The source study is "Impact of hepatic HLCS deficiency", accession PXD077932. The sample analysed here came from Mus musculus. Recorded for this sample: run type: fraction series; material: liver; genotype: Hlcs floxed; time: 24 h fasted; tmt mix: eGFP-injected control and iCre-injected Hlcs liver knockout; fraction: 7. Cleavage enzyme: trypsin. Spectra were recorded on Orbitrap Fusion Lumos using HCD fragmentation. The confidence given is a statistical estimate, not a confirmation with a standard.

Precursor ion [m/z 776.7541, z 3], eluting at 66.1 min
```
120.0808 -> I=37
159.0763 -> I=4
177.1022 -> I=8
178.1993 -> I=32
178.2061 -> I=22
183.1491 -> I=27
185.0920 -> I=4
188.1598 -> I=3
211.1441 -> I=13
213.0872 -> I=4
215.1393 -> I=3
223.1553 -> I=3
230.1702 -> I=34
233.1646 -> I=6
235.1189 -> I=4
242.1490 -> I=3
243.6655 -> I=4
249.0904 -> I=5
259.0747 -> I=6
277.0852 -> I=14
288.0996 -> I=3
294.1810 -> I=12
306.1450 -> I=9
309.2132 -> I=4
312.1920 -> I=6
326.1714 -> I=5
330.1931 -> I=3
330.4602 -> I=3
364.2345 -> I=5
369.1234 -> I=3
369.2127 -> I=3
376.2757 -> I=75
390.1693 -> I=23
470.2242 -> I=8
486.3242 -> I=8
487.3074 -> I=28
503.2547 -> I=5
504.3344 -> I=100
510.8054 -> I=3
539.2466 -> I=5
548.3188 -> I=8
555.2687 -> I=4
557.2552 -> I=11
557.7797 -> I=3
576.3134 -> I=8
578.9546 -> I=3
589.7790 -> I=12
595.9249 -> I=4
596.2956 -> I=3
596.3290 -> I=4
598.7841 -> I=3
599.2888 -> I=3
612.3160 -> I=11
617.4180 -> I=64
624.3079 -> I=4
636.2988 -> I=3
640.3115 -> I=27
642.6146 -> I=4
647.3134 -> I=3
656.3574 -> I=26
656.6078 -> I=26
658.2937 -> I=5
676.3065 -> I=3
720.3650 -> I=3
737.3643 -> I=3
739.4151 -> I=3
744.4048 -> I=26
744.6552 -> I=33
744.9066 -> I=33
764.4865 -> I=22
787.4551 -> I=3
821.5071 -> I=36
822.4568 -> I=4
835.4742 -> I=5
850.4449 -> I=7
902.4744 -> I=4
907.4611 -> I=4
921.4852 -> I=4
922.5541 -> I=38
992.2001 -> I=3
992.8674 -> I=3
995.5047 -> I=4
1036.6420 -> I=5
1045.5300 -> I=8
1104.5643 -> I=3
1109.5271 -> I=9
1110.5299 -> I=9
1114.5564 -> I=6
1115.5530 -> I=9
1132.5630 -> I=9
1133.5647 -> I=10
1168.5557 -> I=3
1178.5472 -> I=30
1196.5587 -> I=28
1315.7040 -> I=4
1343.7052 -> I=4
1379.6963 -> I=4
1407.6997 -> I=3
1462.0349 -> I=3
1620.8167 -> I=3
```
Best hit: M[+15.9949]ELLHPLGSDSPITGFLQK[+229.1629], 99%
PTMs: oxidation on M1 and a TMT 6/10/11-plex tag on K19 | Formula: C102[13C]4H171N24[15N]O31S | Precursor mass error: +0.3 ppm | Explained intensity: 68% | Protein match: Methylmalonyl-CoA epimerase, mitochondrial (Mcee, Q9D1I5) | Position in protein: 98-116 | Species: Mus musculus | Residues whose order the peaks leave open: M1-E2, G8-D10
Ions assigned:
376.28 → y1
504.33 → y2
617.42 → y3
309.21 → y3++
764.49 → y4
821.51 → y5
922.55 → y6
277.09 → b2
390.17 → b3
503.25 → b4
640.31 → b5
737.36 → b6
850.44 → b7
1109.53 → b10
555.27 → b10++
1196.56 → b11
598.78 → b11++
647.31 → b12++
486.32 → y2-H2O
487.31 → y2-NH3
213.09 → b2-CH4SO
259.07 → b2-H2O
326.17 → b3-CH4SO
576.31 → b5-CH4SO
1045.53 → b10-CH4SO
1132.56 → b11-CH4SO
1178.55 → b11-H2O
589.78 → b11-H2O++
249.09 → a2
612.32 → a5
822.46 → a7
159.08 → internal TG
183.15 → internal PL-CO
185.09 → internal SP
211.14 → internal PL
215.14 → internal IT
235.12 → internal HP
242.15 → internal LQ
294.18 → internal PIT-H2O
306.15 → internal TGF
312.19 → internal PIT
364.23 → internal LLH
369.21 → internal PITG
470.22 → internal PLGSD
557.26 → internal PLGSDS
120.08 → imm. F
230.17 → whole tag
599.29 → b11++ isotope
1110.53 → b10 isotope
1133.56 → b11-CH4SO isotope